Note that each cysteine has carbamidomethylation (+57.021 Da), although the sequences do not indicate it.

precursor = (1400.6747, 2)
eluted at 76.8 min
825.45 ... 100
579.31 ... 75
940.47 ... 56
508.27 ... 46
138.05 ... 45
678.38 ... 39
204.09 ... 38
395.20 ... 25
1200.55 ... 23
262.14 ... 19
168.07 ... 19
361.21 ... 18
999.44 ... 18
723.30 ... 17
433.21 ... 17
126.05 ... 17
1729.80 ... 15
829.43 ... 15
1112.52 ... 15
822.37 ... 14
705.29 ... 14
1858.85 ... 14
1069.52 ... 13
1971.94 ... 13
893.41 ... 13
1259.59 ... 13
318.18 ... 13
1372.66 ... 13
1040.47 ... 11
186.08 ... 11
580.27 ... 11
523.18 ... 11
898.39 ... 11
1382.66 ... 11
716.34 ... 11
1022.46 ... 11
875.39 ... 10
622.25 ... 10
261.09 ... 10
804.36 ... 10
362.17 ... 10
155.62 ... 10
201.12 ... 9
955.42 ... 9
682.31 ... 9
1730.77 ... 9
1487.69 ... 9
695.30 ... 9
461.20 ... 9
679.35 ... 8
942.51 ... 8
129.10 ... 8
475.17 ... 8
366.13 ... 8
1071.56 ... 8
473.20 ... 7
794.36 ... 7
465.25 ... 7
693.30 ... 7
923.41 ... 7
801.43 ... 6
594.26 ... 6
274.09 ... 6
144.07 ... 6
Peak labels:
395.20	y3+
682.31	y6+
898.39	y8+
999.44	y9+
1112.52	y10+
1259.59	y11+
1372.66	y12+
1487.69	y13+
1729.80	y15+
1858.85	y16+
1971.94	y17+
716.34	b6+
829.43	b7+
942.51	b8+
1071.56	b9+
594.26	y5-NH3+
801.43	a7+
Candidate: KLSEEEILENQDLFLTSEATDYGR (confidence 99%)
Mods: none; Share of listed intensity explained: 20%; Species: Mus musculus

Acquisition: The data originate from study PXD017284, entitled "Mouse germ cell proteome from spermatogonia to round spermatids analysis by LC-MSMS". Species: Mus musculus. Recorded for this sample: material: male germ cells; fraction: fraction 1. The proteins were cleaved with trypsin. Instrument: Q Exactive HF, HCD.